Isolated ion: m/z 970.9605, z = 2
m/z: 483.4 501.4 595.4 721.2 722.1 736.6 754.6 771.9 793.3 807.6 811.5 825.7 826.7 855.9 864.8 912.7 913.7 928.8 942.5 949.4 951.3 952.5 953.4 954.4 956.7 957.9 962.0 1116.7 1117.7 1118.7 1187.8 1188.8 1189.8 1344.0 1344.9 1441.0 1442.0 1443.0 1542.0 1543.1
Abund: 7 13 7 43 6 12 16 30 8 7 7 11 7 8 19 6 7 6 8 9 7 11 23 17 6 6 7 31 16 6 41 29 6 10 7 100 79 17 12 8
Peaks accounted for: 483.4 b5-H2O, 501.4 b5, 595.4 y4, 721.2 y13++, 736.6 b8-H2O, 754.6 b8, 771.9 y14++, 807.6 b9-H2O, 811.5 y6, 825.7 b9, 826.7 b9 M+1, 864.8 y15++, 912.7 y7, 1116.7 y9, 1117.7 y9 M+1, 1187.8 y10, 1188.8 y10 M+1, 1344.0 y12, 1344.9 y12 M+1, 1441.0 y13, 1442.0 y13 M+1, 1542.0 y14, 1543.1 y14 M+1
Proposed peptides:
#1 GGVWTPGVAFGTTDYEQR [0.99]
Calculated mass: 1939.9064 Da; Precursor mass error: +0.0 ppm; Backbone bonds with an ion: 9 of 17; Measured neutral mass: 1939.906 Da; Order taken from the database: G1-V3, G7-V8, F10-G11, T13-D14, Y15-R18

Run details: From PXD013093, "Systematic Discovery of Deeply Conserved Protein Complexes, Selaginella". The sample was taken from Selaginella moellendorffii. Conditions of this sample: run type: fraction series; material: green tissue; extract: native protein extract, size exclusion chromatography; fraction: SEC fraction 20. Digestion of the proteins employed trypsin. Mass spectrometer used: Orbitrap Fusion Lumos. Low-resolution MS/MS; allow 0.5 m/z on fragment masses.